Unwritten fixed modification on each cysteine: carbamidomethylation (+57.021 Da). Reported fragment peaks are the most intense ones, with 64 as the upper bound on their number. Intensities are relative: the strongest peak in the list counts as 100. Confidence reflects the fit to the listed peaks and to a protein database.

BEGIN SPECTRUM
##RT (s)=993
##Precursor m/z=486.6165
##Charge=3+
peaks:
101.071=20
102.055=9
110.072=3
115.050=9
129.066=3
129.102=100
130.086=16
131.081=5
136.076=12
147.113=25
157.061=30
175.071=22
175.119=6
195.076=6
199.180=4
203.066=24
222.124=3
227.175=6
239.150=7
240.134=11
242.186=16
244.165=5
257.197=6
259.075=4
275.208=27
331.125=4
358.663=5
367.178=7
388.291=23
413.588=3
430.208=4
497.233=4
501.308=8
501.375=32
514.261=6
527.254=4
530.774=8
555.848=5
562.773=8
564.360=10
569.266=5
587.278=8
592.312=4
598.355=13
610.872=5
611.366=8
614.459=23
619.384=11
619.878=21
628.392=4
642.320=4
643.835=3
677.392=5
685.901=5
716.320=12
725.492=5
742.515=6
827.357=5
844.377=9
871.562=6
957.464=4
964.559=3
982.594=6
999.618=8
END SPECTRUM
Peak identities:
- y1, 147.11
- y2, 275.21
- y3, 388.29
- y4, 501.38
- y5, 614.46
- y6, 742.52
- y7, 871.56
- y8, 999.62
- y9++, 564.36
- y10++, 628.39
- y11++, 685.90
- b2, 203.07
- b3, 331.13
- b5, 587.28
- b6, 716.32
- b6++, 358.66
- b7, 844.38
- b8, 957.46
- y1-H2O, 129.10
- y1-NH3, 130.09
- y2-H2O, 257.20
- y6-NH3, 725.49
- y8-NH3, 982.59
- y9-NH3++, 555.85
- y10-H2O++, 619.38
- y10-NH3++, 619.88
- y11-NH3++, 677.39
- b5-H2O, 569.27
- b7-NH3, 827.36
- a2, 175.07
- int. LL-CO, 199.18
- int. LL, 227.18
- int. LK, 242.19
- int. QKQE, 514.26
- immonium Q, 101.07
- immonium E, 102.06
Sequences that fit:
- SDQKQEQLLLKK: 99%
Mods: none | Elemental formula: C63H112N18O21 | Mass error: +1.9 ppm | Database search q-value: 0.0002 | From protein: Signal transducer and activator of transcription 1-alpha/beta (STAT1, P42224) | Location: 190-201 | Taxon: Homo sapiens | Observed mass: 1456.828 Da | Order taken from the database: none

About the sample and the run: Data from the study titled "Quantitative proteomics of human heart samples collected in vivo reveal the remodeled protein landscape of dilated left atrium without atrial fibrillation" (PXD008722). Source species: Homo sapiens. Conditions of this sample: material: right atrium biopsy; clinical group: mitral valve regurgitation; fraction: 1. For digestion, trypsin was used. Measured on Q Exactive (HCD).